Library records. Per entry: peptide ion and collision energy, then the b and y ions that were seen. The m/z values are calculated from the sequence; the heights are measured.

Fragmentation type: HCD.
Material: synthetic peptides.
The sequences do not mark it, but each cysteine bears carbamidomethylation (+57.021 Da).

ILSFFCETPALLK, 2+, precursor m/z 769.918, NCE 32
1078.560/100.00 y9
931.492/70.17 y8
541.371/67.92 y5
227.175/63.53 b2
1312.661/60.64 y11
314.207/38.23 b3
642.419/31.27 y6
771.461/30.71 y7
1225.629/26.86 y10
260.197/16.58 y2
147.113/15.15 y1
373.281/9.49 y3
539.784/9.21 y9++
466.250/7.25 y8++
1166.555/6.15 b10
713.376/5.36 y12++
1425.745/3.75 y12
461.276/2.96 b4

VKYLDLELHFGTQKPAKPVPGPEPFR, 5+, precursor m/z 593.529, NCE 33
419.240/100.00 y3
400.208/80.81 y7++
799.410/64.70 y7
702.357/52.25 y6
323.171/44.65 y5++
646.362/43.12 y12++
645.336/36.11 y5
228.171/33.25 b2
995.531/30.86 y9
995.536/30.86 y18++
820.773/21.48 y22+++
175.119/21.15 y1
548.283/18.53 y4
858.467/14.20 y23+++
562.317/14.05 y10++
774.438/12.98 y14++
210.124/12.30 y3++
431.239/10.49 b7++
431.243/10.49 y12+++
619.345/10.20 b5
782.430/10.05 y21+++
689.386/10.02 b18+++
498.269/8.44 y9++
664.027/8.39 y18+++
722.409/7.48 b19+++
322.187/7.21 y2
853.473/7.19 y16++
927.007/4.98 y17++
701.721/4.93 y19+++
597.835/4.71 y11++
708.880/4.43 b12++
773.767/4.28 b21+++
658.356/3.93 b11++
556.311/3.64 b9++
504.318/2.51 b4

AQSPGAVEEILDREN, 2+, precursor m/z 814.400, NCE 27
671.336/100.00 y12++
714.852/50.44 y13++
1341.664/29.93 y12
200.103/28.69 b2
1017.485/25.32 y8
287.135/19.68 b3
1428.697/16.21 y13
646.315/15.78 y5
1116.553/15.47 y9
533.231/11.28 y4
888.442/8.87 y7
418.204/7.87 y3
759.400/7.70 y6
1244.612/7.07 y11
611.315/5.02 b7
1187.590/4.95 y10
512.246/4.10 b6
133.061/2.57 y1
982.484/2.41 b10
748.373/1.94 b14++
740.357/1.66 b8
594.299/1.43 y10++
262.103/1.15 y2
869.400/1.09 b9
1095.568/1.07 b11
683.852/0.97 b13++
441.209/0.93 b5
778.881/0.92 y14++
1210.595/0.80 b12
1366.696/0.51 b13

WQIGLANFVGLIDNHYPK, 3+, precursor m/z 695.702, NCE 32
315.145/100.00 b2
829.438/65.82 y15++
1056.547/64.65 y9
244.166/45.73 y2
886.442/41.87 y7
744.386/34.89 y13++
885.981/34.23 y16++
1155.616/32.50 y10
773.358/24.93 y6
147.113/22.94 y1
999.526/17.25 y8
658.331/15.52 y5
428.229/12.96 b3
407.229/12.77 y3
708.867/12.48 y12++
651.846/10.97 y11++
800.928/10.75 y14++
1302.684/8.52 y11
578.311/7.16 y10++
485.251/6.30 b4

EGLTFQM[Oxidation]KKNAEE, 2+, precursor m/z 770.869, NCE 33
187.071/100.00 b2
621.295/64.79 y10++
590.278/60.16 y5
718.373/59.23 y6
300.155/59.18 b3
401.203/49.24 b4
865.408/31.69 y7
697.343/31.57 b12++
706.348/31.54 y12++
570.771/30.74 y9++
993.467/30.59 y8
1140.535/25.98 y9
148.060/23.00 y1
632.821/21.20 b11++
597.303/19.18 b10++
548.271/18.96 b5
1241.583/17.29 y10
677.837/17.02 y11++
277.103/16.82 y2
497.237/10.91 y8++
348.140/9.27 y3
462.183/8.41 y4
676.330/8.28 b6
1079.555/7.01 b9
540.281/5.67 b9++
1264.635/4.15 b11
823.365/3.43 b7
1193.598/3.23 b10
951.460/3.06 b8